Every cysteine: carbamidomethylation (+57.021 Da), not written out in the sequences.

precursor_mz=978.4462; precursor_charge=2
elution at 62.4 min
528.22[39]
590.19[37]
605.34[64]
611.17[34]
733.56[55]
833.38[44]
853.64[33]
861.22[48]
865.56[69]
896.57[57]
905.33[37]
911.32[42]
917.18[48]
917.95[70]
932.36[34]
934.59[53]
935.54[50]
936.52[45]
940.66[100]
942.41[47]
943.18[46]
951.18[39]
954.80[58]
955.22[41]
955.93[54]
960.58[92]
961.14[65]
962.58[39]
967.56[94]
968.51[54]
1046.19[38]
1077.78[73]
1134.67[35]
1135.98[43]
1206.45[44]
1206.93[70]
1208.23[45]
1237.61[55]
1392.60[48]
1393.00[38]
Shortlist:
1. IYSSLWEADDWATEGGR, very likely
Chemical formula: C87H122N22O30 | Monoisotopic mass: 1954.8697 Da | Explained intensity: 9% | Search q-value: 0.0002 | Protein match: Xyloglucan endotransglucosylase/hydrolase protein 14 (XTH14, Q9ZSU4) | Location: 188-204 | Measured neutral mass: 1954.878 Da | Order taken from the database: I1-L5, A8-R17
Marked peaks: {"y10": 1077.78, "y11": 1206.93, "y12": 1392.60}

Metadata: Taxon: Arabidopsis thaliana. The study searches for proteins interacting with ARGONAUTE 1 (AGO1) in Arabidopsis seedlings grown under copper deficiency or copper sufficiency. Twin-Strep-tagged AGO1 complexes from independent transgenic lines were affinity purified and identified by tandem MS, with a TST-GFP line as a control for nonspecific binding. Experimental condition: strain: Col-0; material: seedlings; time: 12 days growth; extract: Strep-Tactin affinity purification of TST-AGO1 complexes. Digestion enzyme: trypsin. How were the spectra acquired? On Orbitrap Fusion, using CID. The fragment scans are low resolution (about ±0.5 m/z).